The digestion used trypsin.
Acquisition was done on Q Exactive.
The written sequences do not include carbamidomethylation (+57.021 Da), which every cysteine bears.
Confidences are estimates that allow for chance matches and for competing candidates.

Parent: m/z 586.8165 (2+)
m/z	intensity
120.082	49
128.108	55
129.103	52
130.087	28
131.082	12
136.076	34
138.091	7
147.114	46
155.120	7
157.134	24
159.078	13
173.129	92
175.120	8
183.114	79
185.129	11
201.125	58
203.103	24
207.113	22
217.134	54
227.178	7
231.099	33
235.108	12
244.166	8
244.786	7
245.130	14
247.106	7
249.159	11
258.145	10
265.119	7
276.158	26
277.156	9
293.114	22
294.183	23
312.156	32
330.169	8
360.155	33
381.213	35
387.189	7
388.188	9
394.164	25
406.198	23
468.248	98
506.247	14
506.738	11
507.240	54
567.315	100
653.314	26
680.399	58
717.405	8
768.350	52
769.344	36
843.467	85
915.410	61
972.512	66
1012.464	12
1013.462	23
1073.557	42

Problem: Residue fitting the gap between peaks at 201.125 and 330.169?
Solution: The residue mass of glutamate (E) is 129.043, which matches the gap of 129.044.

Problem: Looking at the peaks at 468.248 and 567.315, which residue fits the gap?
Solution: Gap 99.067: valine (V), residue mass 99.068.

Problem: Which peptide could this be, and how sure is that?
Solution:
- VTEYIVSSFK: 99%

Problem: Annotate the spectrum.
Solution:
120.08: imm F
129.10: y1-H2O
130.09: y1-NH3
136.08: imm Y
147.11: y1
173.13: a2
183.11: b2-H2O
201.13: b2
203.10: int TE-CO
207.11: int SF-CO
231.10: int TE
235.11: int SF
265.12: int EY-CO
277.16: y2-NH3
293.11: int EY
294.18: y2
312.16: b3-H2O
330.17: b3
381.21: y3
388.19: int EYI-H2O
394.16: int TEY
406.20: int EYI
468.25: y4
567.32: y5
680.40: y6
843.47: y7
972.51: y8
1073.56: y9

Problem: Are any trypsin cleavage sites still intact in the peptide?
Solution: Count: 0.

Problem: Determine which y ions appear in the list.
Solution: y1, y2, y3, y4, y5, y6, y7, y8 and y9.